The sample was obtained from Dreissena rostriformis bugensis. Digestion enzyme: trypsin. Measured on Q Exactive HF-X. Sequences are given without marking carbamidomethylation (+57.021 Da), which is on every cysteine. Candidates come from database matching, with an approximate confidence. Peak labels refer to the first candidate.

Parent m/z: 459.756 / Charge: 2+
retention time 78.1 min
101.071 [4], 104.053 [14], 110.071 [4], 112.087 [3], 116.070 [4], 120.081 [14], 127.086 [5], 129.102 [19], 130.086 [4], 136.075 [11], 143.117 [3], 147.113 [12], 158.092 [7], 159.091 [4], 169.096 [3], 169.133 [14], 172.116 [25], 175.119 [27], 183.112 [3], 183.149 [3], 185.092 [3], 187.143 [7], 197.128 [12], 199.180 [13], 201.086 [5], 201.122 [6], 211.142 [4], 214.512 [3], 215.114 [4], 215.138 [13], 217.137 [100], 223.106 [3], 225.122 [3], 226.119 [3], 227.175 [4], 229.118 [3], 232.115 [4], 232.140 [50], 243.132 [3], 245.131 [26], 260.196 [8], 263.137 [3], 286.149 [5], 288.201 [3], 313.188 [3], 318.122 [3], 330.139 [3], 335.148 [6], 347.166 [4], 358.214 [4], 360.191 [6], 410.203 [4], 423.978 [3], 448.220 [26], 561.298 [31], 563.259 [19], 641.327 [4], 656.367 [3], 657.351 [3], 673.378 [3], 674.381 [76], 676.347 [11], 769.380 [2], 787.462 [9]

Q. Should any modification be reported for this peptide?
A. No, nothing to report.

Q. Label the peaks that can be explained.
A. {"y_1": 175.119, "y_2": 232.140, "y_3": 347.166, "y_5": 561.298, "y_6": 674.381, "y_7": 787.462, "b_2": 245.131, "b_3": 358.214, "y_1-NH3": 158.092, "y_2-NH3": 215.114, "y_3-NH3": 330.139, "y_6-H2O": 656.367, "y_6-NH3": 657.351, "a_2": 217.137, "internal LT-CO": 187.143, "internal LT-H2O": 197.128, "internal IL-CO": 199.180, "internal LT": 215.138, "internal IL": 227.175, "immonium M": 104.053, "immonium R-NH3": 112.087}

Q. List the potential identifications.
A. MILLTDGR (confident, 98%)

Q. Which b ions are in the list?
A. b2 and b3.

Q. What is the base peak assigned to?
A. The ion at m/z 217.137 is a_2, corresponding to the first 2 residues (MI), charge 1+, minus CO.

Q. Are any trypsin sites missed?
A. No missed cleavages.